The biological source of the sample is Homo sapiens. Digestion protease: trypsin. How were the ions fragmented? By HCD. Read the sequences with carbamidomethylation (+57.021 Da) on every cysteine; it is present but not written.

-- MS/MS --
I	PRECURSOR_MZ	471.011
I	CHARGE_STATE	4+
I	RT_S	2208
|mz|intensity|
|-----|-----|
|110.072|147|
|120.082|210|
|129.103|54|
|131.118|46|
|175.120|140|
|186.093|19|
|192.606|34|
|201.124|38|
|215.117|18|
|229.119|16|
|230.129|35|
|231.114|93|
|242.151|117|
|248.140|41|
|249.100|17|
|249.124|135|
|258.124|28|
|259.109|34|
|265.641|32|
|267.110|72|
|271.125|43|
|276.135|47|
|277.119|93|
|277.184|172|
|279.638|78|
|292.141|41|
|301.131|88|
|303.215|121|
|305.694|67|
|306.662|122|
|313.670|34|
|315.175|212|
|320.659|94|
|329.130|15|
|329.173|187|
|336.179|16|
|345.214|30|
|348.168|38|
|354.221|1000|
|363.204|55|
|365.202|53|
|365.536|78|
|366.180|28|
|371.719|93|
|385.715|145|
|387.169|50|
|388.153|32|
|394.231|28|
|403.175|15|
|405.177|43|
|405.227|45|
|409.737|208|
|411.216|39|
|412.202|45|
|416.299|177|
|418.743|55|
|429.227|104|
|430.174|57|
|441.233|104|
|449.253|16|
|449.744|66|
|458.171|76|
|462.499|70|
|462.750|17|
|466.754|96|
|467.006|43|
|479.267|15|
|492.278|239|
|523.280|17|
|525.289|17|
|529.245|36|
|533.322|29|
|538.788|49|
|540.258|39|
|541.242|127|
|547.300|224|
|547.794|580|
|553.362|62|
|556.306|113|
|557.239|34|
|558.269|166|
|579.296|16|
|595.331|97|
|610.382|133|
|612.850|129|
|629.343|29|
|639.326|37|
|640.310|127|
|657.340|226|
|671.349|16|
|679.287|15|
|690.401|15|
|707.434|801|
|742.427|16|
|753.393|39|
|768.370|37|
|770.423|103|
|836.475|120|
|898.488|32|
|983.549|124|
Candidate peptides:
* KYHEVLQFEPGHIKR, 99%
Chemical formula: C87H133N25O22
Protein: Platelet-derived growth factor D (PDGFD, Q9GZP0)
Location: 326-340
Precursor neutral mass: 1880.015 Da
Fragment matches:
* 110.072 = imm(H)
* 120.082 = imm(F)
* 175.120 = y1
* 201.124 = int. EV-CO
* 215.117 = b3 2+
* 229.119 = int. EV
* 242.151 = int. LQ
* 248.140 = int. QF-CO
* 249.100 = int. HE-H2O
* 249.124 = int. FE-CO
* 259.109 = int. FE-H2O
* 267.110 = int. HE
* 271.125 = b4-NH3 2+
* 276.135 = int. QF
* 277.119 = int. FE
* 277.184 = y4 2+
* 279.638 = b4 2+
* 292.141 = int. PGH
* 301.131 = int. YH
* 303.215 = y2
* 305.694 = y5 2+
* 320.659 = b5-NH3 2+
* 329.173 = b5 2+
* 348.168 = int. HEV-H2O
* 354.221 = y6 2+
* 366.180 = int. HEV
* 385.715 = b6 2+
* 387.169 = int. QFE-H2O
* 405.177 = int. QFE
* 405.227 = int. PGHI
* 409.737 = y7-H2O 2+
* 411.216 = b3-H2O
* 412.202 = b3-NH3
* 416.299 = y3
* 418.743 = y7 2+
* 429.227 = b3
* 430.174 = int. YHE
* 441.233 = b7-NH3 2+
* 449.744 = b7 2+
* 466.754 = precursor-NH3 4+
* 467.006 = precursor-NH3 4+ 13C
* 479.267 = int. HEVL
* 492.278 = y8 2+
* 523.280 = b8 2+
* 529.245 = int. YHEV
* 533.322 = int. PGHIK
* 540.258 = b4-H2O
* 541.242 = b4-NH3
* 547.300 = y9-H2O 2+
* 547.794 = y9-NH3 2+
* 553.362 = y4
* 556.306 = y9 2+
* 558.269 = b4
* 610.382 = y5
* 612.850 = y10 2+
* 629.343 = a5
* 639.326 = b5-H2O
* 640.310 = b5-NH3
* 657.340 = b5
* 690.401 = y6-NH3
* 707.434 = y6
* 742.427 = a6
* 753.393 = b6-NH3
* 770.423 = b6
* 836.475 = y7
* 898.488 = b7
* 983.549 = y8